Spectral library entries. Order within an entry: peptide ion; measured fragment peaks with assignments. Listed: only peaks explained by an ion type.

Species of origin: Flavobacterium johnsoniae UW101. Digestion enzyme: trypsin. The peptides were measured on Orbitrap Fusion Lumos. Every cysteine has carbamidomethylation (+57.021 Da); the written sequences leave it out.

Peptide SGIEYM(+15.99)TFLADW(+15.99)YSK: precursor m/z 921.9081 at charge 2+
147.112,44 <y1>;
171.112,33 <int(GI)>;
216.133,19 <y2-H2O>;
234.144,96 <y2>;
240.133,40 <b3-H2O>;
243.133,25 <int(IE)>;
249.089,25 <int(M(+15.99)T)>;
258.144,100 <b3>;
300.153,32 <int(GIE)>;
311.105,27 <int(YM(+15.99))>;
359.192,27 <a4>;
369.175,24 <b4-H2O>;
387.186,44 <b4>;
397.207,85 <y3>;
406.198,20 <int(IEY)>;
550.247,19 <b5>;
581.268,69 <y4-H2O>;
599.279,34 <y4>;
714.307,47 <y5>;
785.343,62 <y6>;
898.425,61 <y7>;
1045.492,36 <y8>;
1146.544,44 <y9>;
1229.580,49 <y10-CH4SO>;
1392.638,28 <y11-CH4SO>
Certainty: high